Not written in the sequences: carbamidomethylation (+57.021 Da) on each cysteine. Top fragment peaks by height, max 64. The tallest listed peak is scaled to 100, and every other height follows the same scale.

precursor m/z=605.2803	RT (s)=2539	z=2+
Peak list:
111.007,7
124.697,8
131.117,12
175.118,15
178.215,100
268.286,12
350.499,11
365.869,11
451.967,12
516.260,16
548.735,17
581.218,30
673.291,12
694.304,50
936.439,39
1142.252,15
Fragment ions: 175.12 is y1 +R | 581.22 is y4 +CMD | 694.30 is y5 +I | 936.44 is y6 +K(+114.04) | 548.74 is y7++ +C | 516.26 is b3 +LCK(+114.04)
Top candidate: LCK(+114.04)ICMDR (confidence 99%)
Mods: a diglycine remnant of ubiquitin on K3 | Error: -0.3 ppm | Share of listed intensity explained: 46% | Backbone bonds with an ion: 5 of 7 | Order not fixed by the main ion series: C5-D7

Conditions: The biological material was derived from Homo sapiens. Experimental condition: strain: HEK293T; material: cells; genotype: mysterin RING finger mutant (H4014N) overexpression; extract: K-ε-GG ubiquitin remnant peptide enrichment. Protease: trypsin. Note that the data were acquired on Orbitrap Fusion Lumos with HCD fragmentation.